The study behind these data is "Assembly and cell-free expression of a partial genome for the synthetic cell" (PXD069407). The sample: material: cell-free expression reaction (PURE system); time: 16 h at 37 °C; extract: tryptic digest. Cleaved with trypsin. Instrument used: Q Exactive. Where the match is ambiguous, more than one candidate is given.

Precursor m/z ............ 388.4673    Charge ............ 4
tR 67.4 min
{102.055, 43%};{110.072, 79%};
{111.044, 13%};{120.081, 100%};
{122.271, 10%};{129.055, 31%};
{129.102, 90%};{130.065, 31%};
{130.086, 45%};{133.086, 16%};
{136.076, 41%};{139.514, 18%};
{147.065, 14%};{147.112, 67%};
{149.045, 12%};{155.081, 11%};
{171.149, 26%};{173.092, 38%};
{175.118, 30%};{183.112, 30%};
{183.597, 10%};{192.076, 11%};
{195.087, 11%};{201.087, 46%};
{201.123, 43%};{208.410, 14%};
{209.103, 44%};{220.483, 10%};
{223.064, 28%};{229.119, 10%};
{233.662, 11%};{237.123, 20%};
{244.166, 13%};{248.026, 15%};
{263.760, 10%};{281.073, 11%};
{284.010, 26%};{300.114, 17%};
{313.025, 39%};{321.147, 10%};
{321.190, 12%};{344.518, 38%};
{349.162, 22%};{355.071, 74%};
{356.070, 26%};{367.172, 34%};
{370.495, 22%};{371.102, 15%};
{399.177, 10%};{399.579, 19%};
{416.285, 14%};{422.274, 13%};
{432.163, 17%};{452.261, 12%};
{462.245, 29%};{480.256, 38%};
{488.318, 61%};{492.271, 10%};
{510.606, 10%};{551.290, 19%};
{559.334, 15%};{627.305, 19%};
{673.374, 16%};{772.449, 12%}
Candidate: AHGTIAEVVNHFKK (99%)
Precursor mass error: +2.3 ppm; Intensity explained: 41%; Protein: 1-acyl-sn-glycerol-3-phosphate acyltransferase (plsC, P26647); Stretches of unproven order: A1-H2, G3-T4, E7-V8, F12-K13
Matched peaks:
- 147.112: y1
- 422.274: y3
- 559.334: y4
- 673.374: y5
- 772.449: y6
- 209.103: b2
- 367.172: b4
- 480.256: b5
- 551.290: b6
- 129.102: y1-H2O
- 130.086: y1-NH3
- 492.271: y8-NH3^2
- 349.162: b4-H2O
- 462.245: b5-H2O
- 452.261: a5
- 399.177: int NHF
- 102.055: imm E
- 110.072: imm H
- 120.081: imm F